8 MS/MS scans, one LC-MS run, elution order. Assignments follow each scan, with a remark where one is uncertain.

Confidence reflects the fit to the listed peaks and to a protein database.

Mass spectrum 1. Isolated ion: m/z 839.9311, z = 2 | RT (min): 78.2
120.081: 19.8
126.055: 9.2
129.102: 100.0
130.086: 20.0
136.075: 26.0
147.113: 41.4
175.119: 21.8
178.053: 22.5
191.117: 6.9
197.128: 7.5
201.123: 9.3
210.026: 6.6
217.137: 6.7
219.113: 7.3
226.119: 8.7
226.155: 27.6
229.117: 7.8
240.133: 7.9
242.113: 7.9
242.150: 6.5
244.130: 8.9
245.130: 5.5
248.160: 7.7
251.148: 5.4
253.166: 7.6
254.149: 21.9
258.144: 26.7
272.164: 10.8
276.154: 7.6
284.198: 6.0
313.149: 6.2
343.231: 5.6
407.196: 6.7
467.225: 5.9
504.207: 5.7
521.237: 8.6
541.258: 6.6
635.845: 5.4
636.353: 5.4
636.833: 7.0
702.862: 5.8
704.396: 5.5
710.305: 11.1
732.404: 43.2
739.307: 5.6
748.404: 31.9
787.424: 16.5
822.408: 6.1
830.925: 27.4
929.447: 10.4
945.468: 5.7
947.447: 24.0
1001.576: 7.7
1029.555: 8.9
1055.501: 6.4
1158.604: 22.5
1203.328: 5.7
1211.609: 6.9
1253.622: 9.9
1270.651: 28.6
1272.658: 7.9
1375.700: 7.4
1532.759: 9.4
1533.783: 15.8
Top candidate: IREGYLPSLENMEK
Estimated probability: 0.90
Not ruled out: n/a
Ions assigned:
- y1-H2O, 129.102
- y1-NH3, 130.086
- Y immonium, 136.075
- y1, 147.113
- b2-NH3, 253.166
- y2-H2O, 258.144
- y2, 276.154
- y3, 407.196
- y4-NH3, 504.207
- y4, 521.237
- internal-PSLEN, 541.258
- b11++, 636.833
- b6, 732.404
- prec-H2O++, 830.925
- y8-H2O, 929.447
- y8, 947.447
- a9, 1001.576
- b9, 1029.555
- b10, 1158.604
- b11, 1272.658
- b13, 1532.759

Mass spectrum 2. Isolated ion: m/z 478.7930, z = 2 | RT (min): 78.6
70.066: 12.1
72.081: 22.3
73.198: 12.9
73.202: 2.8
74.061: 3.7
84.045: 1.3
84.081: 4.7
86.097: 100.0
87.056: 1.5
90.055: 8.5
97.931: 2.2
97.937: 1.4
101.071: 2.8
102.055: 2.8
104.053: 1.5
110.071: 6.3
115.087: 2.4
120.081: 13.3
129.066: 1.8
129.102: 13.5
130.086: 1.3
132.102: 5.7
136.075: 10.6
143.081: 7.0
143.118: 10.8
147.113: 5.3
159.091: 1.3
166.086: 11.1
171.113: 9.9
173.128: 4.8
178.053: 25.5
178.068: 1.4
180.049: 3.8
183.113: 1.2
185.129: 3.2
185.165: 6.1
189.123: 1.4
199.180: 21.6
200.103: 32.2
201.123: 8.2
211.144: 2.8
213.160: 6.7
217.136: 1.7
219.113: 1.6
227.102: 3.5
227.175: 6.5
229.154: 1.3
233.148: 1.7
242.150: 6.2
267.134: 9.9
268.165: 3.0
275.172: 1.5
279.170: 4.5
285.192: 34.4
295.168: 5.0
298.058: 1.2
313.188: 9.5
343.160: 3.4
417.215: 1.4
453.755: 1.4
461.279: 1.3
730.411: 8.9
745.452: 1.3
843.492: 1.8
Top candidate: LLNDLLQK
Estimated probability: 0.45
Not ruled out: n/a
Ions assigned:
- Q-NH3 immonium, 84.045
- K-NH3 immonium, 84.081
- L/I immonium, 86.097
- N immonium, 87.056
- Q immonium, 101.071
- y1-H2O, 129.102
- y1-NH3, 130.086
- y1, 147.113
- a2, 199.180
- b2, 227.175
- y2, 275.172
- internal-LND, 343.160
- y6, 730.411
- y7, 843.492

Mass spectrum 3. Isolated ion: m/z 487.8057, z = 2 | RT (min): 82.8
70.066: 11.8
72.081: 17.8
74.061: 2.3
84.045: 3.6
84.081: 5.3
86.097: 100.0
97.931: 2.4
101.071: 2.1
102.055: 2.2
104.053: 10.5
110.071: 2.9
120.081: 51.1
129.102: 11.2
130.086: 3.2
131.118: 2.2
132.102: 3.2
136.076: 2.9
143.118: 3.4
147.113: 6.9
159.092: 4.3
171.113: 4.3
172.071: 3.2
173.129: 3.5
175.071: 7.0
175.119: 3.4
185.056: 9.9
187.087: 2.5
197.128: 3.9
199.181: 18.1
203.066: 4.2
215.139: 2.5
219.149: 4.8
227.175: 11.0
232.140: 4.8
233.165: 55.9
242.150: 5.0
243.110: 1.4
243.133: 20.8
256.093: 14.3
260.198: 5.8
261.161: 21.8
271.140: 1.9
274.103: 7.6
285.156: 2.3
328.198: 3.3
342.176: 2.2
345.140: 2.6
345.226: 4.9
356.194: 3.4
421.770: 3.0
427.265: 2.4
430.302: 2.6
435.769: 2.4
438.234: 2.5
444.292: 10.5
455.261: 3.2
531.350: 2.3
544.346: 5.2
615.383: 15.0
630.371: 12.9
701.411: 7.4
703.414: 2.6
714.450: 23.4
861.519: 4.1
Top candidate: not identified

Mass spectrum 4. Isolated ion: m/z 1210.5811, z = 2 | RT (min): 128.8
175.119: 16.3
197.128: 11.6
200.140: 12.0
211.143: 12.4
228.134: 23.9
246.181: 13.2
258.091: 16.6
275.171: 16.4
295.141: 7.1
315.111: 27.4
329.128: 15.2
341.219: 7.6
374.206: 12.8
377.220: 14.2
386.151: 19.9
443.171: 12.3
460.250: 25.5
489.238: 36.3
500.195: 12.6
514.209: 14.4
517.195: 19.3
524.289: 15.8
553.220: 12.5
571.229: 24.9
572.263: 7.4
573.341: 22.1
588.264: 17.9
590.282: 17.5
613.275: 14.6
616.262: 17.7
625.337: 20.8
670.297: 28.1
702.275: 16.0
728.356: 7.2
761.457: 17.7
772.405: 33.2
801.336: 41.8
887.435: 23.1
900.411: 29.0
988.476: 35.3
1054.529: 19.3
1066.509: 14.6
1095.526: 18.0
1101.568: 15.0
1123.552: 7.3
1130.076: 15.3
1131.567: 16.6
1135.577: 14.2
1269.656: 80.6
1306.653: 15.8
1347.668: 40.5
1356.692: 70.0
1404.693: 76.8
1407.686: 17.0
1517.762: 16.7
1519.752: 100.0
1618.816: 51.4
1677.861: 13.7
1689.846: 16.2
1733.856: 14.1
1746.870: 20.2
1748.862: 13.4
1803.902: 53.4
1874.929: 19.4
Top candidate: unidentified
Part of the spectrum fits: VITPLYDTLGPDAC(cam)AFIINQAK, charge 2, m/z 1210.63; its peaks: y4 460.250, y12 1347.668, y13 1404.693, y15 1618.816, y16 1733.856

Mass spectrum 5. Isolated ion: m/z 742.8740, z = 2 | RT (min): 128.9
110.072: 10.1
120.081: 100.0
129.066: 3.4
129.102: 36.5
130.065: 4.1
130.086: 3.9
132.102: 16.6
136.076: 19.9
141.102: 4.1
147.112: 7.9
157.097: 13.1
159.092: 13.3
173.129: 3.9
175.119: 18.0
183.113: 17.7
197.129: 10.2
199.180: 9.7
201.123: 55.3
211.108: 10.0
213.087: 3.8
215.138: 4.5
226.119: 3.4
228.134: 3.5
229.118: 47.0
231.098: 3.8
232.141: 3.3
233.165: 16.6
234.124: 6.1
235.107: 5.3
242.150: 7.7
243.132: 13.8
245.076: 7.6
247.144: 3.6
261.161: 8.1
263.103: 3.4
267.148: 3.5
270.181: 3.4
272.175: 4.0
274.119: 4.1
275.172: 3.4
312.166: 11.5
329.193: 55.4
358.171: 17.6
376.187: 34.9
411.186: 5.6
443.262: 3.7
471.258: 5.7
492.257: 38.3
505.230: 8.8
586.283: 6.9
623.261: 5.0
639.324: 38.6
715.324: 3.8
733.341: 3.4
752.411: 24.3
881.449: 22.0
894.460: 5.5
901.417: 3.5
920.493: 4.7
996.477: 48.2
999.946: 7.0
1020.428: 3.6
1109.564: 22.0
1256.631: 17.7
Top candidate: no reliable match

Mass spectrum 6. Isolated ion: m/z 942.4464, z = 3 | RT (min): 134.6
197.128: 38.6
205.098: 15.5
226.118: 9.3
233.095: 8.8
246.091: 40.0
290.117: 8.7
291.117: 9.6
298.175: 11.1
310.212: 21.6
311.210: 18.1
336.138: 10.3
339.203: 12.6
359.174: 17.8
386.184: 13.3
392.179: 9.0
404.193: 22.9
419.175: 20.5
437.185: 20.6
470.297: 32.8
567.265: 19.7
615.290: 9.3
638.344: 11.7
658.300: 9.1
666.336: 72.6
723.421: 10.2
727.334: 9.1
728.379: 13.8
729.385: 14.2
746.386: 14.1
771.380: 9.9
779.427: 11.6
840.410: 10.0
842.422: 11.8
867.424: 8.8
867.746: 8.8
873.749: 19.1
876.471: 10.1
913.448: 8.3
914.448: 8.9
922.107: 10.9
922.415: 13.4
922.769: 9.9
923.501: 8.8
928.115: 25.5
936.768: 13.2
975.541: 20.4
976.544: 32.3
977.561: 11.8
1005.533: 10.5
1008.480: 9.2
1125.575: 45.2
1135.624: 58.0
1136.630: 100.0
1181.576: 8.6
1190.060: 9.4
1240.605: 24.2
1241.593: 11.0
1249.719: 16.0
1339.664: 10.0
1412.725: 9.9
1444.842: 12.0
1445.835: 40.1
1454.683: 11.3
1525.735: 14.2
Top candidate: no reliable match

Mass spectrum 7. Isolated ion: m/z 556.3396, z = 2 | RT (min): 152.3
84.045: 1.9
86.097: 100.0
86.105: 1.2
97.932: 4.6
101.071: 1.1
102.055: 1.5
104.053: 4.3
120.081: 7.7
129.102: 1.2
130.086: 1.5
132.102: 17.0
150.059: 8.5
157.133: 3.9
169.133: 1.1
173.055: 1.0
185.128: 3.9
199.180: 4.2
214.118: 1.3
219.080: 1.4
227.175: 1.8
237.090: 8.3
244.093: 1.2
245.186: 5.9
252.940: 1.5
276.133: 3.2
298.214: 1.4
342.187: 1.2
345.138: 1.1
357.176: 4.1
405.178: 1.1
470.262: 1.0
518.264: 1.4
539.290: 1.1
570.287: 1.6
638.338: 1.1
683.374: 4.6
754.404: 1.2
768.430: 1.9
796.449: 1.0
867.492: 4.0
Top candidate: no reliable match

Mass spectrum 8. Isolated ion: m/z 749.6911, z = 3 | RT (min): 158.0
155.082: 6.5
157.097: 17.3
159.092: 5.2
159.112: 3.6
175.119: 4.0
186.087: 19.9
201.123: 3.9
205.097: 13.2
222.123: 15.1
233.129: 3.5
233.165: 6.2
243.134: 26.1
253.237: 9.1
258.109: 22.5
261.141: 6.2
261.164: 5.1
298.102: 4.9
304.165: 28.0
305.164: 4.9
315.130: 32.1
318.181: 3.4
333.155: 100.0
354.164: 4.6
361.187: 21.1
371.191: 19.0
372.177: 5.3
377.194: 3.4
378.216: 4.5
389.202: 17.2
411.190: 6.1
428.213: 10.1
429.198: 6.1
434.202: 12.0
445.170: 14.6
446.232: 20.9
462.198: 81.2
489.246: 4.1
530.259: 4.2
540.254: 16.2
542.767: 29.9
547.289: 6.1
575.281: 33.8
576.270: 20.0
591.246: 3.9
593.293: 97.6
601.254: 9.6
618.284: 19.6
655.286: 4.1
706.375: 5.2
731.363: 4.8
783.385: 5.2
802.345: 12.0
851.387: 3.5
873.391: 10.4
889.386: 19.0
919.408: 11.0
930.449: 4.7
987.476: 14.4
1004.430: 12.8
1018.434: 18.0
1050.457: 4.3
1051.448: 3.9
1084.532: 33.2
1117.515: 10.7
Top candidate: MGPFGQIMGMIPGFSSDFLSK
Estimated probability: 0.85
Not ruled out: n/a
Ions assigned:
- y5++, 305.164
- y10++, 542.767
- b6-NH3, 601.254
- b7, 731.363
- y7, 783.385
- b9, 919.408
- y8, 930.449
- y9, 987.476
- b10, 1050.457
- y10, 1084.532

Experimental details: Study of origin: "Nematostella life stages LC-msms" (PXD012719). The sample was taken from Nematostella vectensis. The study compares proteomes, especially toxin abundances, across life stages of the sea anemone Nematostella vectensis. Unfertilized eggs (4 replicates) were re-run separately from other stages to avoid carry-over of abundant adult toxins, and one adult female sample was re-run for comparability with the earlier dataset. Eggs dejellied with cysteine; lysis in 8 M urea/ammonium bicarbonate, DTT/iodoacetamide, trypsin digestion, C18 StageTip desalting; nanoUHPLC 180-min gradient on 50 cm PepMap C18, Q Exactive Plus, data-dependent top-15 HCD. The sample was digested using trypsin. Peptide fragmentation: HCD.